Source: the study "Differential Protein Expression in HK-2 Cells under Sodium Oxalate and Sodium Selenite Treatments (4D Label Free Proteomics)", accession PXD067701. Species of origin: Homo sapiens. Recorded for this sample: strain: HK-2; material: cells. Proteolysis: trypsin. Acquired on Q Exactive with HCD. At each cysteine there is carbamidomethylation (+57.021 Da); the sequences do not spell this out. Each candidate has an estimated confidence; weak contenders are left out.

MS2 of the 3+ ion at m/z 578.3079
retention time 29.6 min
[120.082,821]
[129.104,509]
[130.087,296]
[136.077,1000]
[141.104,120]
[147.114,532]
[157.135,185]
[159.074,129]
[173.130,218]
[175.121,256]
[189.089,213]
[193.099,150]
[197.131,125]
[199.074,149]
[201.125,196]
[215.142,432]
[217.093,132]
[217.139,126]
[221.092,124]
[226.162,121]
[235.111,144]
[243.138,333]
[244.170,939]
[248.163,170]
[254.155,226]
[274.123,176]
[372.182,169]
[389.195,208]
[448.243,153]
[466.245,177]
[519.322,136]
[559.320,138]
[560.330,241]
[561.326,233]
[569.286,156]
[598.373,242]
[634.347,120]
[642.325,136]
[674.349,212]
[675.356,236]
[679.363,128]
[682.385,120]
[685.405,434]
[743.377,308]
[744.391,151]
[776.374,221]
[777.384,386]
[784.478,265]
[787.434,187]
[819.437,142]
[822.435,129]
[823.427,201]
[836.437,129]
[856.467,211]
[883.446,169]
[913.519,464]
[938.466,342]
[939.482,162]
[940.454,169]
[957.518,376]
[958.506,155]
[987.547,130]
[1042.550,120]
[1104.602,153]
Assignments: 147.114 y1 +K, 248.163 y2 +T, 448.243 y4 +AE, 642.325 y6 +GH, 743.377 y7 +T, 372.182 y7^2, 856.467 y8 +I, 957.518 y9 +T, 1104.602 y10 +F, 159.074 b2 +AS, 129.104 y1-H2O, 130.087 y1-NH3, 939.482 y9-H2O, 822.435 y16-H2O^2, 254.155 b3-H2O, 244.170 a3, 120.082 imm. F
Peptide matches:
  ASLAANTFTITGHAETK (0.99)
Monoisotopic mass: 1731.8792 Da; Share of listed intensity explained: 35%; Cleavages seen: 9 of 16; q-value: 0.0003; Taxon: Homo sapiens; Specificity: one end was not made by the enzyme; Order not fixed by the main ion series: A1-S2, L3-T7, G12-H13, A14-E15